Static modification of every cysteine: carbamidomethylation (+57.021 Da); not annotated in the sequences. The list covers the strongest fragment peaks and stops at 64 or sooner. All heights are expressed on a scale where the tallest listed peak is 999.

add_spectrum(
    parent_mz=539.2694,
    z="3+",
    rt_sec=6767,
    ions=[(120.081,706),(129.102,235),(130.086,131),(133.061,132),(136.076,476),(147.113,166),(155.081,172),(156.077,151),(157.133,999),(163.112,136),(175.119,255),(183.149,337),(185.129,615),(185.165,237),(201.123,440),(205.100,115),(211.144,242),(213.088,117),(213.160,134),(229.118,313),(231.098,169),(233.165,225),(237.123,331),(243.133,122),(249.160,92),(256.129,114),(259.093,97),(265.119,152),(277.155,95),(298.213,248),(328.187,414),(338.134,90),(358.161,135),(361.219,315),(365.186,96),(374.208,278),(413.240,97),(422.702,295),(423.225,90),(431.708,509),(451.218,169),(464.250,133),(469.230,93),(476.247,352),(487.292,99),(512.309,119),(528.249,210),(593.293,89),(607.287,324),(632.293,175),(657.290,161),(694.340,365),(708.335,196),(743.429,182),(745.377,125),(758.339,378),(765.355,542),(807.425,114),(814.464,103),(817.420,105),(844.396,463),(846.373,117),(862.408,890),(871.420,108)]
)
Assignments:
mz,ion
147.113,y1
365.186,y3
528.249,y4
657.290,y5
758.339,y6
871.420,y7
259.093,b2
469.230,b4
632.293,b5
745.377,b6
129.102,y1-H2O
130.086,y1-NH3
201.123,y2-NH3
464.250,y4-CH4SO
593.293,y5-CH4SO
694.340,y6-CH4SO
807.425,y7-CH4SO
338.134,b3-H2O
451.218,b4-H2O
231.098,a2
136.076,imm(Y)
Best match: EEPIYIITEYM(+15.99)AK, probability 0.99
PTMs: oxidation on M11
Formula: C74H114N14O24S
Calculated monoisotopic mass: 1614.7851 Da
Explained intensity: 26%
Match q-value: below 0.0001
From protein: Tyrosine-protein kinase Lyn (LYN, P07948)
Organism: Homo sapiens
Order not fixed by the main ion series: P3-I4, M11-A12
Probable second peptide in the scan: AILVDLEPGTMDSVR (3+, m/z 539.28): y1 175.119, b2 185.129, b3 298.213, y3 361.219, y4 476.247, b5 512.309, y5 607.287, y6 708.335, y7 765.355, y8 862.408

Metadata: Source organism: Homo sapiens. Proteins were digested with trypsin. Note that the data were acquired on Q Exactive HF with HCD fragmentation.